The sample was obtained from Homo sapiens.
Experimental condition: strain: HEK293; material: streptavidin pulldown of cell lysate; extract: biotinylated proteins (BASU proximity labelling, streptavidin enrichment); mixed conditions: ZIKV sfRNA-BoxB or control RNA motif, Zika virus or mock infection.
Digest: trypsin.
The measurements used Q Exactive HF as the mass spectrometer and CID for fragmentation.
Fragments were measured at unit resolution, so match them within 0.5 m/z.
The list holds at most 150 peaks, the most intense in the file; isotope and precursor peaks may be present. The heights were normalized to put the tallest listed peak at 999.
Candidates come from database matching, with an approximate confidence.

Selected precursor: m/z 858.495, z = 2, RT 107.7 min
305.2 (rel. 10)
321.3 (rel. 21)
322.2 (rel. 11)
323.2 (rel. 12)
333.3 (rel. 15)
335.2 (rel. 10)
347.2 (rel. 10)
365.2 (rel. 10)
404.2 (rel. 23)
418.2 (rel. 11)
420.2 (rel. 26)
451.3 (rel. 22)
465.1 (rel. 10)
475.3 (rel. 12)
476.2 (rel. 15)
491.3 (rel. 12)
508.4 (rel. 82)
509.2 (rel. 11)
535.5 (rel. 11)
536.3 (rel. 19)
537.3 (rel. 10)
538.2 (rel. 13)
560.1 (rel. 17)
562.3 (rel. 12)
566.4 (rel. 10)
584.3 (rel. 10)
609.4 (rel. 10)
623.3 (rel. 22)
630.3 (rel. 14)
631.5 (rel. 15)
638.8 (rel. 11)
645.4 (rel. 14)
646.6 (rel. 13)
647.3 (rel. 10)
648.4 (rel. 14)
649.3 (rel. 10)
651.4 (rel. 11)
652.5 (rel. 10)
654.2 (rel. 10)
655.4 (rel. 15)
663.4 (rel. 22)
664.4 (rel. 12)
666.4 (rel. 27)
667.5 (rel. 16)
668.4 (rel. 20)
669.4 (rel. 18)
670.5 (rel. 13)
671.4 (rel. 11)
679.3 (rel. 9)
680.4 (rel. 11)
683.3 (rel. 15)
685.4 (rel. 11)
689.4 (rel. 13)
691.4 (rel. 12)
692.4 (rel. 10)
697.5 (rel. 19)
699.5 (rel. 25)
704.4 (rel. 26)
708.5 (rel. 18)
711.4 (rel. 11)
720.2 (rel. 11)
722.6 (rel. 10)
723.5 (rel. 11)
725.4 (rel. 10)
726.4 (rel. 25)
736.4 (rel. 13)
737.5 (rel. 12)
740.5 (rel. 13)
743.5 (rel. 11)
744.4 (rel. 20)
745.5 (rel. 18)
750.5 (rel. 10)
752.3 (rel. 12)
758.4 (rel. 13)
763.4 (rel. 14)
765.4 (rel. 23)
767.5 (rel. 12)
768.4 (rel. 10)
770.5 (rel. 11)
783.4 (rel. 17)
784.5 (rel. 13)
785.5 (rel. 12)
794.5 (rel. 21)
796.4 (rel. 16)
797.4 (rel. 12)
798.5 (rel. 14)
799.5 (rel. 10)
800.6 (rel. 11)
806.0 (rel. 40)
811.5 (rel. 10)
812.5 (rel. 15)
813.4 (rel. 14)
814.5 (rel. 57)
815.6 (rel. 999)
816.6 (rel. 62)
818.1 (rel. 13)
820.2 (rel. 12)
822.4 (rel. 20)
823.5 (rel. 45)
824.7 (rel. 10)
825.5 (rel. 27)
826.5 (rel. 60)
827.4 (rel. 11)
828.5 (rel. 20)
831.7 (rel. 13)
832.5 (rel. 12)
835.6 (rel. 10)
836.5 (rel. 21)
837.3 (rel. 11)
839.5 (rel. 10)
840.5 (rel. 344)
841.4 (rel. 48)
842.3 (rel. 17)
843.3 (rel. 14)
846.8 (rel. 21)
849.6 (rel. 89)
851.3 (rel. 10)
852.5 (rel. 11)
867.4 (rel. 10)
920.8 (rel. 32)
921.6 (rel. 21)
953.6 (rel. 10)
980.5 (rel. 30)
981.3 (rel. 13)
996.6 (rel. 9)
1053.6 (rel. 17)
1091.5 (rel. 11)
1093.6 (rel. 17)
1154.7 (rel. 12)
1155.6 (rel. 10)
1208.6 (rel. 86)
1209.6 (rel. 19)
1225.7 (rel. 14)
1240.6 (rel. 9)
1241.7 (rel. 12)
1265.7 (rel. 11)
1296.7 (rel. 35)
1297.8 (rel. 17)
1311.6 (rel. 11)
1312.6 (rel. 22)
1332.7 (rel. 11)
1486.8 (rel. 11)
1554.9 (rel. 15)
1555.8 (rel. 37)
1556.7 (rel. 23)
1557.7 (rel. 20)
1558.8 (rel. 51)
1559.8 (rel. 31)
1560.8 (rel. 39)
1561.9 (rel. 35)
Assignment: [TMTpro]-DAATGFLLDGK[TMTpro], strong
Elemental formula: C65[13C]14H128N14[15N]4O23
Monoisotopic mass: 1714.9751 Da
Share of listed intensity explained: 12%
Bond coverage: 7 of 10
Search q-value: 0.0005
From protein: Serine/threonine-protein kinase 11-interacting protein (STK11IP, Q8N1F8)
Protein positions: 311-321
Organism: Homo sapiens
Neutral mass: 1714.975 Da
Peak assignments:
420.2  b1
451.3  y1
508.4  y2
509.2  y2 13C
623.3  y3
663.4  b4
664.4  b4 13C
849.6  y5
980.5  b7
981.3  b7 13C
1208.6  b9
1209.6  b9 13C
1296.7  y10
1297.8  y10 13C